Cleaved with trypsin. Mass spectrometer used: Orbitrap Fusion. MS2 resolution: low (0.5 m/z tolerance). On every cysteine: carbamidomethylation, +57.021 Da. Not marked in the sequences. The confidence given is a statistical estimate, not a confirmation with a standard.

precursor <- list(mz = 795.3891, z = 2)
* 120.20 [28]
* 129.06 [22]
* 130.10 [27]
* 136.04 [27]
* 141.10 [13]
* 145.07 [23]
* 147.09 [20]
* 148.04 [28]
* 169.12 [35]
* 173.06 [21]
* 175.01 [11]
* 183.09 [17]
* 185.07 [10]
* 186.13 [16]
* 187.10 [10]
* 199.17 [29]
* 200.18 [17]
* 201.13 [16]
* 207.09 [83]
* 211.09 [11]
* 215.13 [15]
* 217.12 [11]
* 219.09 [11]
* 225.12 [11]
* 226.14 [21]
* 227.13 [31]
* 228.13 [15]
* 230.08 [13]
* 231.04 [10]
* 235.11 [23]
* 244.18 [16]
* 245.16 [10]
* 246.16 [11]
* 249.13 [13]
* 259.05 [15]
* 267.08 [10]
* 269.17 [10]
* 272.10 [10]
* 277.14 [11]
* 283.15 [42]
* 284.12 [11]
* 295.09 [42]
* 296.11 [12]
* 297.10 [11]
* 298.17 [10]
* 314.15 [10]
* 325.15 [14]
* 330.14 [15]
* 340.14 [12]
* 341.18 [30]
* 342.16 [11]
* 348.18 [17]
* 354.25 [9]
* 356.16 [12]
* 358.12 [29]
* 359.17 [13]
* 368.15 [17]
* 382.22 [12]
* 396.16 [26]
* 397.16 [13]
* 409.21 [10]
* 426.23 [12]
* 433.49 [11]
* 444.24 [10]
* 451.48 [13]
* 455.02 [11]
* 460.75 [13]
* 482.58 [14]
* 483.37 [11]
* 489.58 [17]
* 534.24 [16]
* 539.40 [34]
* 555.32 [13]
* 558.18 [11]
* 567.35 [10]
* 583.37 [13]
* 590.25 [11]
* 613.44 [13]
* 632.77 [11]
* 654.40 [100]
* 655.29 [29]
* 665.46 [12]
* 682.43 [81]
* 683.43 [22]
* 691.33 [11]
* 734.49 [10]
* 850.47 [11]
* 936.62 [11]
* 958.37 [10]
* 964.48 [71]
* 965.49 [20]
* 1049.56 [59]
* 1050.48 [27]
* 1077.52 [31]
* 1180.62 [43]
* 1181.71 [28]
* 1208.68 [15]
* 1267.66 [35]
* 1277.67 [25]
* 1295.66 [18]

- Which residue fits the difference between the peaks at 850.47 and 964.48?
  Difference 114.01, in line with asparagine (N) (residue mass 114.04).

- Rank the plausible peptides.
  SNRPQVPANLMSFE
Confidence in the match: 0.99

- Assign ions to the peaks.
  654.40 -> a6; 682.43 -> b6; 964.48 -> b9; 295.09 -> y2; 539.40 -> b10^2+; 1077.52 -> b10; 341.18 -> b3-NH3; 358.12 -> b3; 120.20 -> imm F; 148.04 -> y1; 1277.67 -> b12-H2O; 683.43 -> b6 13C; 965.49 -> b9 13C; 1295.66 -> b12; 330.14 -> a3; 1208.68 -> b11; 583.37 -> b5; 555.32 -> a5; 382.22 -> y3; 340.14 -> b3-H2O; 850.47 -> b8; 277.14 -> y2-H2O; 185.07 -> b2-NH3